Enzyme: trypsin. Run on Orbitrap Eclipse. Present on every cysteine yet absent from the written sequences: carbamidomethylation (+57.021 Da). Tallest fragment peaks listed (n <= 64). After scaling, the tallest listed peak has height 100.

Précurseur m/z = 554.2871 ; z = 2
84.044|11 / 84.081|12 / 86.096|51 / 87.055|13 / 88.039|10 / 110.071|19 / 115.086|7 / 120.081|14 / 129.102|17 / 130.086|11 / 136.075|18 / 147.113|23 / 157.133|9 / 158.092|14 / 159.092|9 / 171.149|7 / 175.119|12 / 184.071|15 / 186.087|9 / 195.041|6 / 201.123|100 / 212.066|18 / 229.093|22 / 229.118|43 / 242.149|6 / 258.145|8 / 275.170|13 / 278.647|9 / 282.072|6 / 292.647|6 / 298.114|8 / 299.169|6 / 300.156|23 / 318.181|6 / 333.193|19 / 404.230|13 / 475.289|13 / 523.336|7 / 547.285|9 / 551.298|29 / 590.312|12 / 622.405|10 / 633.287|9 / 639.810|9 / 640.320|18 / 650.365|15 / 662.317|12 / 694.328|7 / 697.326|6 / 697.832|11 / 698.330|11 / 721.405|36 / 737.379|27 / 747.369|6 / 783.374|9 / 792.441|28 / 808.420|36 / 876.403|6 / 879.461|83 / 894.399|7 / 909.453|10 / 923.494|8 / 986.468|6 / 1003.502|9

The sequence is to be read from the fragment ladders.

In neutral form, the 2+ precursor at m/z 554.2871 has a mass of 1106.560 Da.

y ladder from the C-terminus, baseline water + proton = 19.018:
y1 147.113: +128.095 = K
y2 275.170: +128.057 = Q
y4 475.289: +200.119 = tentatively L/I + S, or T + V, order unknown
y5 590.312: +115.023 = D
y6 737.379: +147.067 = F
y7 808.420: +71.041 = A
y8 879.461: +71.041 = A
Final y -> MH+: 228.11 = tentatively D + L/I, or E + V, or M + P, order unknown

Stepping through the b ions from the N-terminus, beginning from a proton (1.007):
b2 229.118: +228.111 = tentatively D + L/I, or E + V, or M + P, order unknown
b3 300.156: +71.038 = A
b? 633.287: +333.131 = tentatively F + W, or M(+15.99) + W, order unknown

Sequence with mass gaps: {228.111}AAFD{200.119}QK.

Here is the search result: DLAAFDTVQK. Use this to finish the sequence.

DL accounts for the 228.111 gap (calc. 228.111).
TV accounts for the 200.119 gap (calc. 200.116).
The peptide's calculated mass is 1106.561 Da.

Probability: 99%
Fragment assignments: 84.04 = immonium Q-NH3, 84.08 = immonium K-NH3, 86.10 = immonium L/I, 88.04 = a1, 120.08 = immonium F, 129.10 = y1-H2O, 130.09 = y1-NH3, 147.11 = y1, 201.12 = a2, 229.12 = b2, 258.15 = y2-NH3, 275.17 = y2, 300.16 = b3, 475.29 = y4, 590.31 = y5, 633.29 = b6, 737.38 = y6, 808.42 = y7, 879.46 = y8
Probably co-isolated: NNSAAVFAWK (2+, m/z 554.28): 229.09 = b2, 333.19 = y2, 404.23 = y3, 551.30 = y4, 650.37 = y5, 721.41 = y6, 792.44 = y7